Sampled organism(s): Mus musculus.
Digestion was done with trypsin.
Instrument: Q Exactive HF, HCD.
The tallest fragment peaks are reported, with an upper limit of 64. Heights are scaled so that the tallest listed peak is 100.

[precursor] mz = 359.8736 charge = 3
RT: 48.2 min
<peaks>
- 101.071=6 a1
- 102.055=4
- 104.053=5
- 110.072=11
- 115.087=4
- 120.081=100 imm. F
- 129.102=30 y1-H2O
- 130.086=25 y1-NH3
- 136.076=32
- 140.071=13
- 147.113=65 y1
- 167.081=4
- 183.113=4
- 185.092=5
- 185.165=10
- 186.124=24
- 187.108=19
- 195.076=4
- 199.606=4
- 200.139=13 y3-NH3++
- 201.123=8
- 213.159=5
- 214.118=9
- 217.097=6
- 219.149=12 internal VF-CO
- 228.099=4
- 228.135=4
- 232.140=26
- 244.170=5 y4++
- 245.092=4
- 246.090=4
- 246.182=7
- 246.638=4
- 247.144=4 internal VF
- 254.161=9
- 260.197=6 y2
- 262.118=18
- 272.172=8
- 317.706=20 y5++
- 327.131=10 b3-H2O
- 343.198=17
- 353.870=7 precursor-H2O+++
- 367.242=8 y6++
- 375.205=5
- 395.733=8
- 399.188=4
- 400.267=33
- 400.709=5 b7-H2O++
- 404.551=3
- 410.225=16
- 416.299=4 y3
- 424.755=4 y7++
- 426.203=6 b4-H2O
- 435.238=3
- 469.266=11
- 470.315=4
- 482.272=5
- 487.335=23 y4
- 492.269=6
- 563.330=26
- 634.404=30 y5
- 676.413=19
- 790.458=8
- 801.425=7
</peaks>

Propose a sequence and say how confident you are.
#1 QTDVFARLK | 0.99

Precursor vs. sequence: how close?
Theoretical m/z 359.8732; mass error +1.0 ppm.

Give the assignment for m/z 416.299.
It is y3 at m/z 416.299: the last 3 residues (RLK), charge 1+.

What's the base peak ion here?
m/z 120.081 is identified as imm. F, representing the immonium ion of phenylalanine.

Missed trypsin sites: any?
The count is 1, after R7.